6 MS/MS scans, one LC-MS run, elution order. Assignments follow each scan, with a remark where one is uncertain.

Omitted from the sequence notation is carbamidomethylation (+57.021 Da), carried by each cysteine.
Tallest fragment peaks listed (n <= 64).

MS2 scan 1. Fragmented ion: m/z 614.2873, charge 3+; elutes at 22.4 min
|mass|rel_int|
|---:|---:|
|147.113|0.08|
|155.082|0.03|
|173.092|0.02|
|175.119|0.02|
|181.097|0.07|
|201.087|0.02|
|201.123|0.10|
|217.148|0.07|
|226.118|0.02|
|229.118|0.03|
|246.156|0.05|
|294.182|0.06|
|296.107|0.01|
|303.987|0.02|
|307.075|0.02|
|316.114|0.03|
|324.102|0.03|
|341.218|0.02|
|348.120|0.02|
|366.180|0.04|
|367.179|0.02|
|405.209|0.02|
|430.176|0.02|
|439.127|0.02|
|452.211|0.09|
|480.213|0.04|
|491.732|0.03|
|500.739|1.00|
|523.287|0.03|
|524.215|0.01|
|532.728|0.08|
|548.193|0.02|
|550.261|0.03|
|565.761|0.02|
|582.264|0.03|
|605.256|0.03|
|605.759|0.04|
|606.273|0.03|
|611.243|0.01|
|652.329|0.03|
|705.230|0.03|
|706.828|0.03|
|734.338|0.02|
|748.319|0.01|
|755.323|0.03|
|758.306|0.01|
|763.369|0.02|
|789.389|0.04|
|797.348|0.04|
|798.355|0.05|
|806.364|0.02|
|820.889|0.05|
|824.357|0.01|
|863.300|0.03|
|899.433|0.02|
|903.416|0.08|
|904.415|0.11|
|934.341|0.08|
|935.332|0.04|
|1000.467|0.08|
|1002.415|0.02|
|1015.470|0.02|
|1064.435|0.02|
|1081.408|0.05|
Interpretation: AEDLSQQEHANQSEVR [45%]
Explained peaks: 173.092: a2, 175.119: y1, 201.087: b2, 316.114: b3, 706.828: y12²⁺, 755.323: b7-NH3, 763.369: y13²⁺, 820.889: y14²⁺

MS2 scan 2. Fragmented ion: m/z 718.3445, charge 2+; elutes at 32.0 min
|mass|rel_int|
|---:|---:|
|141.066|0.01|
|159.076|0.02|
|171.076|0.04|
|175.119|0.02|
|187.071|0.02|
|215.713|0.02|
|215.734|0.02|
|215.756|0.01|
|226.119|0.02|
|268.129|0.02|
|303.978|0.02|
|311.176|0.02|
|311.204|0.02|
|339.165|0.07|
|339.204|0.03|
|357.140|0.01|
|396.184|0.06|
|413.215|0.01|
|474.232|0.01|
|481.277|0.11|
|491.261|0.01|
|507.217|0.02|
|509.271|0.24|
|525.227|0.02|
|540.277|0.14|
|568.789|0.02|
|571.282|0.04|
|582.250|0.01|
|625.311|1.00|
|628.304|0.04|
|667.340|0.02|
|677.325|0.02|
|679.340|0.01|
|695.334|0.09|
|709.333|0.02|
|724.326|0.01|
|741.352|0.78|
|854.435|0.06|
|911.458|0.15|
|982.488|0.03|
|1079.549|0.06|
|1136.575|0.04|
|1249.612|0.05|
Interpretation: no peptide assigned

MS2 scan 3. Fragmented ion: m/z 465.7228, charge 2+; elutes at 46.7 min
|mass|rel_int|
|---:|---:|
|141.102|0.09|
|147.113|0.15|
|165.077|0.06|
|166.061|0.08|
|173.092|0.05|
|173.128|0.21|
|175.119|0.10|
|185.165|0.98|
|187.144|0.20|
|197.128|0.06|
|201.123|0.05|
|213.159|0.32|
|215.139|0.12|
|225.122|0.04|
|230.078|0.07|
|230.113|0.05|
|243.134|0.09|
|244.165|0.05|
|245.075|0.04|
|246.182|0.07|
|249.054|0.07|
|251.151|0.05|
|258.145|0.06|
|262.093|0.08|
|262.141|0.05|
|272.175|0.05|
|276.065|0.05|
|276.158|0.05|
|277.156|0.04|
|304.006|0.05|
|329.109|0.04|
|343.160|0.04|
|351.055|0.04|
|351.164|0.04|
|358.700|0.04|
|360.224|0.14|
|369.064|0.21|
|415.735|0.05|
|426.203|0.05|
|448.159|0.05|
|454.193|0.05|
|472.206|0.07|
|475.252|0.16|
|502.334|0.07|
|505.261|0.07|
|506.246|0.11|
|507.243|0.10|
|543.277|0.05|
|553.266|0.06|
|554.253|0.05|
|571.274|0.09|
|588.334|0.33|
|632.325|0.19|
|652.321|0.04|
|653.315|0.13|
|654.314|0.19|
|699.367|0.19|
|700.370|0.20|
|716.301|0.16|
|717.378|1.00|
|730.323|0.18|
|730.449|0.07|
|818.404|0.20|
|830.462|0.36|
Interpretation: not identified

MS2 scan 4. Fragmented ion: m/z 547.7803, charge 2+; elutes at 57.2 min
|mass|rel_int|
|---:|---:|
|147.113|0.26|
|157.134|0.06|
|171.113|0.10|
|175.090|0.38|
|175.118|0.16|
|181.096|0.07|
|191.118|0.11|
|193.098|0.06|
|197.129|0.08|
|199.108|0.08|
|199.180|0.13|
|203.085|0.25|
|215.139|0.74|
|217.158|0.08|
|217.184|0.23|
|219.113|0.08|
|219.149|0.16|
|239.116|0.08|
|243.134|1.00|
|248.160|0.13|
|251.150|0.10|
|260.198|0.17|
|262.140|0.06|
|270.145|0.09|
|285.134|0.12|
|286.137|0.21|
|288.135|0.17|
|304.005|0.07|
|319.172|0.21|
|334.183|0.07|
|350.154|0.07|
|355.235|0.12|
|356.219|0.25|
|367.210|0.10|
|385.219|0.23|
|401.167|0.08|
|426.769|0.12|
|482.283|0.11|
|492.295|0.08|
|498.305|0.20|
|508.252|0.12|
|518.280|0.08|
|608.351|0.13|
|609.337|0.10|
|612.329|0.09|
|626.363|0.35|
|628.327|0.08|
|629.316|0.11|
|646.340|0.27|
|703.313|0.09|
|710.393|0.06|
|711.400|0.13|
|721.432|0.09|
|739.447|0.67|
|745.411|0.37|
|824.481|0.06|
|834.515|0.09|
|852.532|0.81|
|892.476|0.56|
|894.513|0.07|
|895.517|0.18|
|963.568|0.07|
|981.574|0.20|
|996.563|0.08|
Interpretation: no confident match
Part of the spectrum fits: LEILQIHTK, 2+, precursor 547.83. Ions: 147.113: y1, 243.134: b2, 248.160: y2, 356.219: b3, 385.219: y3, 498.305: y4, 626.363: y5, 739.447: y6, 852.532: y7, 981.574: y8

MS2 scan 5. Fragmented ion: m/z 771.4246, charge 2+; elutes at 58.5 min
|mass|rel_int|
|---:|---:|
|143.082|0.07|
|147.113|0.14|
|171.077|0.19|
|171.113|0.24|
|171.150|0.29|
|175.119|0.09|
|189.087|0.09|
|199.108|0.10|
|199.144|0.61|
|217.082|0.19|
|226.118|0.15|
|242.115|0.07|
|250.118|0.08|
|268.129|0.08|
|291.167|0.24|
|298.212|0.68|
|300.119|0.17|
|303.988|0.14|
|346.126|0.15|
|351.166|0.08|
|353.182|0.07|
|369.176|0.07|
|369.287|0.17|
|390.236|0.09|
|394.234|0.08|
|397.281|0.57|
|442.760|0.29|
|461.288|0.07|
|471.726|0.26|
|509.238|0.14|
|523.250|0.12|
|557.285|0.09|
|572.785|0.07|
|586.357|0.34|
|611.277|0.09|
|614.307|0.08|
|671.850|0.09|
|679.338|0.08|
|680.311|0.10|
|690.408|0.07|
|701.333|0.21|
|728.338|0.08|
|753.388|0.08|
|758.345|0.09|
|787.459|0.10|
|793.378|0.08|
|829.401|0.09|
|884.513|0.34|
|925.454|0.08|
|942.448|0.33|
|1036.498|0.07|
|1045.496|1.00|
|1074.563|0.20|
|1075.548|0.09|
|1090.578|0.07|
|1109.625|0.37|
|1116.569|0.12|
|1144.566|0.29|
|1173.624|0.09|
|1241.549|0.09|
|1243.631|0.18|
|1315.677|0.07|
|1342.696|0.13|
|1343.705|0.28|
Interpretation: none found

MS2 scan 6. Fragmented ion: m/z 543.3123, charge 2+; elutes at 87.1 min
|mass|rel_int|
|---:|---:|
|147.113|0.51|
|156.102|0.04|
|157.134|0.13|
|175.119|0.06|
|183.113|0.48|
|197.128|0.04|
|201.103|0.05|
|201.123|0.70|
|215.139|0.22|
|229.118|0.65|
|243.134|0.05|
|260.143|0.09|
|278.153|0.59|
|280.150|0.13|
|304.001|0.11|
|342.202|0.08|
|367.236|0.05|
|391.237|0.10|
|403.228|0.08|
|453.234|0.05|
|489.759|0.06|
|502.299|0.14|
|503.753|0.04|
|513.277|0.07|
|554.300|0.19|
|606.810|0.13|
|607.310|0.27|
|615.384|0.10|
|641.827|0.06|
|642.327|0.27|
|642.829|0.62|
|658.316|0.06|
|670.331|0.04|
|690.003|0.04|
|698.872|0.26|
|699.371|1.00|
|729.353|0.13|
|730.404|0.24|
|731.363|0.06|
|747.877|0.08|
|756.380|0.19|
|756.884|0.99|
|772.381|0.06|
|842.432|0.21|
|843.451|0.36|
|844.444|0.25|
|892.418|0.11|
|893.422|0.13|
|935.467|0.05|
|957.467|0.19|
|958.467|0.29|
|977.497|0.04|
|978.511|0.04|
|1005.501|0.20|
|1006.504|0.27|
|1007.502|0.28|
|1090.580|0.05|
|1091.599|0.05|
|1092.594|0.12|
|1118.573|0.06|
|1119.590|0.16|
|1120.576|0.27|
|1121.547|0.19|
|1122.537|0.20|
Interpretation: unassigned

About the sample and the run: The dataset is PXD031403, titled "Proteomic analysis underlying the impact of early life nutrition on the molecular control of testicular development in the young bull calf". The sample originates from Bos taurus. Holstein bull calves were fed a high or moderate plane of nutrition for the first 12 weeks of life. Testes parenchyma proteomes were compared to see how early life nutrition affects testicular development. Sample conditions: material: testes parenchyma. Digestion protease: trypsin. Setup: Q Exactive, HCD.